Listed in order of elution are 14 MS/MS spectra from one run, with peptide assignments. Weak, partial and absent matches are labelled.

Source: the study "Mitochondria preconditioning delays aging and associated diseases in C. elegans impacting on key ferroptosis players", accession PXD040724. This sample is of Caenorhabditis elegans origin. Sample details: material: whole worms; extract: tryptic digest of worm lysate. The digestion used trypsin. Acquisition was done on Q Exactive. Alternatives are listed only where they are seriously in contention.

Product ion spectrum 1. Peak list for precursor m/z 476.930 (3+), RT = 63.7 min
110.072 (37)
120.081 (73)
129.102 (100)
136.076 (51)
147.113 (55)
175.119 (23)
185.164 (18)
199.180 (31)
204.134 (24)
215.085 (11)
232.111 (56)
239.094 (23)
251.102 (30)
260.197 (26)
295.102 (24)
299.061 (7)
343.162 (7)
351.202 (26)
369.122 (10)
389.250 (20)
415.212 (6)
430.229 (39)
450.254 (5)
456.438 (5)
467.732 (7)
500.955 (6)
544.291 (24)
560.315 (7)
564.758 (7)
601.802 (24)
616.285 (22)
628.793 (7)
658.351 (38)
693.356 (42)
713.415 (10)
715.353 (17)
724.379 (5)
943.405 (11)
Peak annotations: no ion series assigned
Proposed peptides: no peptide assigned

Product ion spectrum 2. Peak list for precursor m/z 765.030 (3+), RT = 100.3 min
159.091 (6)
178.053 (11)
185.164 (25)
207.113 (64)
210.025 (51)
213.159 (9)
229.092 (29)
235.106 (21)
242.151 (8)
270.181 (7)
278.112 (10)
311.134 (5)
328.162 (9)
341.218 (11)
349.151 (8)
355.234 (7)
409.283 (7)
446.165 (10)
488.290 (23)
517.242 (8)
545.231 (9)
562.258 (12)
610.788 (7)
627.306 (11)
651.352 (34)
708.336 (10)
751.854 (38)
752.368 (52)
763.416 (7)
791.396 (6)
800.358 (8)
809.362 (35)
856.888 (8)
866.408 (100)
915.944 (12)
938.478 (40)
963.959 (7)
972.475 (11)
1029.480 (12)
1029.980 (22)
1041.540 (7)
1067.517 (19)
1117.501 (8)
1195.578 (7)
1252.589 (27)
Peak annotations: no ion series assigned
Proposed peptides: no reliable match

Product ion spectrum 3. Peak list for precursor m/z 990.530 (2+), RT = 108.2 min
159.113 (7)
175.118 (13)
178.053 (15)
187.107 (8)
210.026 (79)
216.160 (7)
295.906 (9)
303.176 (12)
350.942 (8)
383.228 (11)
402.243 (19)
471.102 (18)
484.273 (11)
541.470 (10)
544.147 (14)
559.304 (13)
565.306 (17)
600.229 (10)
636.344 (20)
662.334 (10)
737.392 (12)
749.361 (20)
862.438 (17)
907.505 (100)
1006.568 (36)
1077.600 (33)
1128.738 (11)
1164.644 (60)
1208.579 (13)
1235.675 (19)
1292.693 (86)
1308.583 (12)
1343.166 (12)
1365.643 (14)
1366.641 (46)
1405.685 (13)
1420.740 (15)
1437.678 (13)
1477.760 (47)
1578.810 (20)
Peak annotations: no ion series assigned
Proposed peptides: not identified

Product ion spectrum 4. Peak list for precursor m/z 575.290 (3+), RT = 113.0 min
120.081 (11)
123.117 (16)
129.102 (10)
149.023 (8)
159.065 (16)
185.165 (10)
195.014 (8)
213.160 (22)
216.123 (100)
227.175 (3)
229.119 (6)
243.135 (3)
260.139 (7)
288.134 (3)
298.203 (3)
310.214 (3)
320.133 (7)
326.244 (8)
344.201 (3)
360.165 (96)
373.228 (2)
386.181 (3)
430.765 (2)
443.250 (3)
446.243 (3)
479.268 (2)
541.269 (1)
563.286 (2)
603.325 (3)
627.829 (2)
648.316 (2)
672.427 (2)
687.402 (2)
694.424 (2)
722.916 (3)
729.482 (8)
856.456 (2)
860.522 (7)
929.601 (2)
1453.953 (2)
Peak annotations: no ion series assigned
Proposed peptides: no confident match

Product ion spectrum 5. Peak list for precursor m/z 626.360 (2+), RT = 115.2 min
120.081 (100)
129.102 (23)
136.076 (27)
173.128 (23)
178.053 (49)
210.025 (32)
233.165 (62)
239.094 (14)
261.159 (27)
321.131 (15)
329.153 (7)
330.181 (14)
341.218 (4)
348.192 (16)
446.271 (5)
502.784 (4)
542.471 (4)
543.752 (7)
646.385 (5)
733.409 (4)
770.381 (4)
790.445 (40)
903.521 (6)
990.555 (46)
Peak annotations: no ion series assigned
Proposed peptides: no confident match

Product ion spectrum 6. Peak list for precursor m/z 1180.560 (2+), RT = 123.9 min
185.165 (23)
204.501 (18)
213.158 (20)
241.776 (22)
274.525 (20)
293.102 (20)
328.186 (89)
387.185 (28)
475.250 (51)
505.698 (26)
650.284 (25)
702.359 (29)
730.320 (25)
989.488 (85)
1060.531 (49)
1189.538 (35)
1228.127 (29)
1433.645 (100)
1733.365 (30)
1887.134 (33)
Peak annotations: no ion series assigned
Proposed peptides: no reliable match

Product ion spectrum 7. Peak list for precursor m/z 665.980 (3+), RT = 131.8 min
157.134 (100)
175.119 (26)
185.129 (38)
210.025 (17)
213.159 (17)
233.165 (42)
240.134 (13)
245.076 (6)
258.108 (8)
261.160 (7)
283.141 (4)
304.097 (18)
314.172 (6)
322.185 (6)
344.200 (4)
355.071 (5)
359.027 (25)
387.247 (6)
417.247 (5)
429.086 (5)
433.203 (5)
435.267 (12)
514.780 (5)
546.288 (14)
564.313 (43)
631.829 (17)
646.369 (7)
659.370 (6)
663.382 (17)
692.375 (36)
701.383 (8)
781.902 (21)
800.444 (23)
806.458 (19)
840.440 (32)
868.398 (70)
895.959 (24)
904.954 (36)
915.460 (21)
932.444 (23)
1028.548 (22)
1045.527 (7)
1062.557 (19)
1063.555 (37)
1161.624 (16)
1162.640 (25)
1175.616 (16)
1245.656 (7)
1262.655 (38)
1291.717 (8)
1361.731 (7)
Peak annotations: y1 +R (175.119), y3 +LE (417.247), y4 +F (564.313), y5 +V (663.382), y6 +H (800.444), y7 +D (915.460), y8 +I (1028.548), y8²⁺ (514.780), y9 +F (1175.616), y10 +S (1262.655), y10²⁺ (631.829), y11 +V (1361.731), y13²⁺ +SN (781.902), y16²⁺ +GDE (932.444), b3 +MGD (304.097)
Proposed peptides:
* MGDESNVSFIDHVFLER as its M+1 isotope | high
PTMs: none | Molecular formula: C87H131N23O29S | Cleavages seen: 13 of 16

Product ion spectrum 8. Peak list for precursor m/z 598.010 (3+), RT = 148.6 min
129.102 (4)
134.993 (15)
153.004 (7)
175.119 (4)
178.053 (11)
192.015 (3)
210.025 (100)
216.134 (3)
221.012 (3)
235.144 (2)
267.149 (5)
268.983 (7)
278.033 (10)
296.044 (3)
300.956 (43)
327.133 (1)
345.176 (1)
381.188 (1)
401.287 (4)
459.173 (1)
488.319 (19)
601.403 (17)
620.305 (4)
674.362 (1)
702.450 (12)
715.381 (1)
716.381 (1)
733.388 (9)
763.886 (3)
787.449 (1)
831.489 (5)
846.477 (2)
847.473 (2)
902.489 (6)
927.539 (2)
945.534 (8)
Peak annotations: no ion series assigned
Proposed peptides: none found

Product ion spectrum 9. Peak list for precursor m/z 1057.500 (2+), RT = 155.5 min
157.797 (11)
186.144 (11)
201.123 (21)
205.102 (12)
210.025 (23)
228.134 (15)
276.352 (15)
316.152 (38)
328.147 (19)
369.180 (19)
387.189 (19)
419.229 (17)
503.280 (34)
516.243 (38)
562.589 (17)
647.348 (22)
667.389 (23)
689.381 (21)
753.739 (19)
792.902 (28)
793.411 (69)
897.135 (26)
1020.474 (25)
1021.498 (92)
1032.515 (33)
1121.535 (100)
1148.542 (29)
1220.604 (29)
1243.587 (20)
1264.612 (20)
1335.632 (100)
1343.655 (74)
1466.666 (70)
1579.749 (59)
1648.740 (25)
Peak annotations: no ion series assigned
Proposed peptides: unknown

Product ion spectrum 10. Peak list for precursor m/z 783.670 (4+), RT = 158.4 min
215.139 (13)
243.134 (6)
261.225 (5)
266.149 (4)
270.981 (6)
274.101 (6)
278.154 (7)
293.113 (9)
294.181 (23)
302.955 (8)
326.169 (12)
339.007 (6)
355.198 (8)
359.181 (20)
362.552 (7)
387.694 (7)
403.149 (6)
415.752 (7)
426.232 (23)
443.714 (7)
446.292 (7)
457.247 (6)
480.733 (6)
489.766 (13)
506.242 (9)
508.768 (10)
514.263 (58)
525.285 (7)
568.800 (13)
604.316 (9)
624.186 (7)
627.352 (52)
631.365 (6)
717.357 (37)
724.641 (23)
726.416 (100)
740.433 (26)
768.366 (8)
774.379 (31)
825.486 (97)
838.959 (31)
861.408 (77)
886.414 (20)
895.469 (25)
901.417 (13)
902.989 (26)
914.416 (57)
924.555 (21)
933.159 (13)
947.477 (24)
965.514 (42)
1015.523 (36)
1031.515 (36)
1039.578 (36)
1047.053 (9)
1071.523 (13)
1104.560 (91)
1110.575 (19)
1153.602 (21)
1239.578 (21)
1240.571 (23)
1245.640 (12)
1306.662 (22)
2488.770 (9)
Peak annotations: no ion series assigned
Proposed peptides: no peptide assigned

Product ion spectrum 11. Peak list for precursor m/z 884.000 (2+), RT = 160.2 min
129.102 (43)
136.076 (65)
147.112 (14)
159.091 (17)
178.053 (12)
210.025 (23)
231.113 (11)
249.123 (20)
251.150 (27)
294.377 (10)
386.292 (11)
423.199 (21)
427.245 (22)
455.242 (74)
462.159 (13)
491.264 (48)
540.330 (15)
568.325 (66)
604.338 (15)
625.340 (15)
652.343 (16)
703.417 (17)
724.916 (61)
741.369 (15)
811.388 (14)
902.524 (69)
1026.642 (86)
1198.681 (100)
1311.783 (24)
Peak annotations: no ion series assigned
Proposed peptides: no confident match

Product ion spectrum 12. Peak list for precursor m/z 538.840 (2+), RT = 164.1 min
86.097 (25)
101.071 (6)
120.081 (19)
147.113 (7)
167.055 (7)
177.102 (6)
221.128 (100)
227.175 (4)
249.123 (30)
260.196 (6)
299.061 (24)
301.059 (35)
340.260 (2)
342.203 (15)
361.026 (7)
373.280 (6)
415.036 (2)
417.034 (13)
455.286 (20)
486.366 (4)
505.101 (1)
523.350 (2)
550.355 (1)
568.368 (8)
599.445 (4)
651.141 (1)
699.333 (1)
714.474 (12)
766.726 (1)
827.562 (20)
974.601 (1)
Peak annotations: y1 +K (147.113), y2 +I (260.196), y3 +L (373.280), y4 +L (486.366), y5 +I (599.445), y6 +D (714.474), y7 +L (827.562), b2 +TF (249.123), a2 (221.128), int. IL (227.175), int. ILL (340.260), int. LDI (342.203), int. LDIL (455.286), imm L/I (86.097), imm F (120.081)
Proposed peptides:
* TFLDILLIK as its M+1 isotope | high
PTMs: none | Molecular formula: C53H90N10O13 | Cleavages seen: 7 of 8

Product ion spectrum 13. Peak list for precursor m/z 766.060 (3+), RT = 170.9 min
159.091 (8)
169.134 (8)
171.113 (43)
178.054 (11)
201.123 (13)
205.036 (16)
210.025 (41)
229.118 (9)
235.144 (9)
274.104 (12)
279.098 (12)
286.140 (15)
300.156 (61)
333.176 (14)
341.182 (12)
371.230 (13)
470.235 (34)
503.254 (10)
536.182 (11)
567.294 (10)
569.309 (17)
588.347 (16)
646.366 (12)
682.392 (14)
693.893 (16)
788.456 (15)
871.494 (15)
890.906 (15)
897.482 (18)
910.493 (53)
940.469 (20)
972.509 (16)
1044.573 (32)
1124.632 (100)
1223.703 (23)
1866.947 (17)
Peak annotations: no ion series assigned
Proposed peptides: no confident match

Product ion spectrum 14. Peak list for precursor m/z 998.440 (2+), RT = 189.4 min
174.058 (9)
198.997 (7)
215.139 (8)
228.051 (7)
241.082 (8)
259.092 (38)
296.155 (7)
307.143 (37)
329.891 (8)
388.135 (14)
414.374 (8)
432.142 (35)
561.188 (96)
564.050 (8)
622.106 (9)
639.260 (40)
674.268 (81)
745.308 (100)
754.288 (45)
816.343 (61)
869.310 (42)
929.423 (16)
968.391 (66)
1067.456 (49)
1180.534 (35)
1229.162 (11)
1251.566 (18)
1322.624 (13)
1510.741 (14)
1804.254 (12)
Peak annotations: no ion series assigned
Proposed peptides: none found